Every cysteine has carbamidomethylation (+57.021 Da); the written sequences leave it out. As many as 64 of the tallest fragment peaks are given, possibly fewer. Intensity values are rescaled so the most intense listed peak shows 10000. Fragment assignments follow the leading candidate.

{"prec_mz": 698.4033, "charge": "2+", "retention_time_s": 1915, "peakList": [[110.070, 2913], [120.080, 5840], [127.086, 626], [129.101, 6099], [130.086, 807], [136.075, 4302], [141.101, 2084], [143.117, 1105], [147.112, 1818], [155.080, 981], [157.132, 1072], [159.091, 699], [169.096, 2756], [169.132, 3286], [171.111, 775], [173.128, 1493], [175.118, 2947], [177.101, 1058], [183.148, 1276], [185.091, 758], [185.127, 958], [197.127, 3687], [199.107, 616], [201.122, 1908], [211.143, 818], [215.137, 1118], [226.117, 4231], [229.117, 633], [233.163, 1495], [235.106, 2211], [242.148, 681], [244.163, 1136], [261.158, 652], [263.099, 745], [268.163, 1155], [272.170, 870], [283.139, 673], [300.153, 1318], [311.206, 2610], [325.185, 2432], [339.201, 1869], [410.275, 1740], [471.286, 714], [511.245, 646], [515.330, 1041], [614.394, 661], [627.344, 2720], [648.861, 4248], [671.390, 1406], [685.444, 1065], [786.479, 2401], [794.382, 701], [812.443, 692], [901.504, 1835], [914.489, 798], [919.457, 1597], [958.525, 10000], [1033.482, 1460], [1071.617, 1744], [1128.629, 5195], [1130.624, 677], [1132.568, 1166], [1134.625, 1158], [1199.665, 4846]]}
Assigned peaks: 169.13 a2, 175.12 y1, 197.13 b2, 226.12 int(PAG), 242.15 int(AGI), 268.16 b3, 325.19 b4, 339.20 int(PAGI), 511.25 int(PAGIGD), 515.33 y4, 614.39 y5, 648.86 y13²⁺, 786.48 y7, 901.50 y8, 958.53 y9, 1071.62 y10, 1128.63 y11, 1199.67 y12
Proposed peptide: VPAGIGDTAVVQIR
Estimated confidence: confident, 99%
Close rivals: -
Mods: none
Molecular formula: C61H106N18O19
Monoisotopic mass: 1394.7882 Da
Precursor mass error: +2.8 ppm
Matched intensity: 43%
Bond coverage: 10 of 13
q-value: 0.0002

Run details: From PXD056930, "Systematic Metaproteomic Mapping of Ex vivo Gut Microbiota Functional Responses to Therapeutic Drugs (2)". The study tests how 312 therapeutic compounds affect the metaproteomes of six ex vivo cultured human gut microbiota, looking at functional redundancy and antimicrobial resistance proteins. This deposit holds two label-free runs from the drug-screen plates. The sample: organism: human gut metagenome; material: feces (ex vivo cultured gut microbiota). The peptides result from digestion with trypsin. Mass spectrometer: Orbitrap Exploris 480. Fragmentation method: HCD.